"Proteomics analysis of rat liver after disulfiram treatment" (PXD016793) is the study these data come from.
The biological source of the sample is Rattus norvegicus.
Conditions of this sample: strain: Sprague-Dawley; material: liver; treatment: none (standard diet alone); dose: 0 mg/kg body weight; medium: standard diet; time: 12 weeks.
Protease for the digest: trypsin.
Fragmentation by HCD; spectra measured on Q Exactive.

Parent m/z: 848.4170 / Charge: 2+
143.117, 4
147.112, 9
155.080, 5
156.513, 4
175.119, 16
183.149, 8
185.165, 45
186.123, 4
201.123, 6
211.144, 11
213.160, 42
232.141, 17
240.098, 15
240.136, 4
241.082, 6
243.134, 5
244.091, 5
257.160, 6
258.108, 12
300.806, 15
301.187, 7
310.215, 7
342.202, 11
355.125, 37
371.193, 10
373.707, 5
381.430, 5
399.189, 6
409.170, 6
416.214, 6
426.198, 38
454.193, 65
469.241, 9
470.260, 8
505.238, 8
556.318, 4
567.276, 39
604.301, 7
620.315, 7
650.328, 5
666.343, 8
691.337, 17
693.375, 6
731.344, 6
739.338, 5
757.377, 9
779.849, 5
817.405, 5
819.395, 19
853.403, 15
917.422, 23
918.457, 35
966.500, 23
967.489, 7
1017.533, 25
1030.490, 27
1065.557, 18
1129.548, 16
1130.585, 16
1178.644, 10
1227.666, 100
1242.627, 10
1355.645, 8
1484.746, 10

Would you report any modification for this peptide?
Modified: yes (cyclisation to pyroglutamate on the N-terminus, carbamidomethylation on C8 and oxidation on M13).

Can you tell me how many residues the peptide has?
The peptide is 14 residues long.

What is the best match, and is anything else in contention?
[Gln->pyro-Glu]-QENVLVIC[Carbamidomethyl]HQAVM[Oxidation]R (0.99)

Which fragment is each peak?
175.119 -> y1, 241.082 -> b2, 355.125 -> b3, 426.198 -> a4, 454.193 -> b4, 556.318 -> y5-CH4SO, 567.276 -> b5, 620.315 -> y5, 666.343 -> b6, 693.375 -> y6-CH4SO, 757.377 -> y6, 853.403 -> y7-CH4SO, 1030.490 -> y8, 1065.557 -> y9-CH4SO, 1129.548 -> y9, 1178.644 -> y10-CH4SO, 1242.627 -> y10
Looks chimeric with: VLEQPIVVQSVGTDGR, 2+, precursor 848.96. Ions: 213.160 -> b2, 232.141 -> y2, 342.202 -> b3, 470.260 -> b4, 505.238 -> y5, 604.301 -> y6, 691.337 -> y7, 819.395 -> y8, 918.457 -> y9, 1017.533 -> y10, 1227.666 -> y12